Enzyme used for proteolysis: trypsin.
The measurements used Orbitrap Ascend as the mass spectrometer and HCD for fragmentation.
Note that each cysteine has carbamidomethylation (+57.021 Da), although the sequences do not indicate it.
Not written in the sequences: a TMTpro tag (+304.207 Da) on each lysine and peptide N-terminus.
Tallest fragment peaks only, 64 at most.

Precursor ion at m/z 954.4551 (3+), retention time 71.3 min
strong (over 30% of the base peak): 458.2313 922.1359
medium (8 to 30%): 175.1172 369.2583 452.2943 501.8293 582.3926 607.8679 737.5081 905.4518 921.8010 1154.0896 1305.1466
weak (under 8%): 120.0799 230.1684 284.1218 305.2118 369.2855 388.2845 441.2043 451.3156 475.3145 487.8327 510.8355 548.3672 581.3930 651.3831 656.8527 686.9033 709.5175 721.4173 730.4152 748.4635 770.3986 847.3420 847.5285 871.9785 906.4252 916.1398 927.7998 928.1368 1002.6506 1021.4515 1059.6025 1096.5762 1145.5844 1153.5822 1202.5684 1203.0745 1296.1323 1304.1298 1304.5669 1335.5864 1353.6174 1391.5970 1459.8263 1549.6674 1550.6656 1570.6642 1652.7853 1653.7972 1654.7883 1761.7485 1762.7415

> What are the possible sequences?
KPS(ph)VPDSASPADDSFVDPGER
Reliability: firm
Lower-ranked matches: -

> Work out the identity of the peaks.
F immonium (120.0799), y1 (175.1172), internal PAD (284.1218), whole tag (305.2118), b1^2 (369.2583), y4-NH3 (441.2043), b3-H3PO4^2 (452.2943), y4 (458.2313), b4-H3PO4^2 (501.8293), b6-H3PO4^2 (607.8679), b7-H3PO4^2 (651.3831), b6^2 (656.8527), b8-H3PO4^2 (686.9033), a1 (709.5175), b9-H3PO4^2 (730.4152), b1 (737.5081), b9-H2O^2 (770.3986), b12-H3PO4^2 (871.9785), y8 (906.4252), precursor-H3PO4^3 (921.8010), precursor-H3PO4^3 13C (922.1359), b4-H3PO4 (1002.6506), y9 (1021.4515), b17-H3PO4^2 (1153.5822), b17-H3PO4^2 13C (1154.0896), b17^2 (1202.5684), b17^2 13C (1203.0745), y12 (1304.5669), y13 (1391.5970), b9-H3PO4 (1459.8263), y15 (1549.6674), y15 13C (1550.6656), y17 (1761.7485), y17 13C (1762.7415)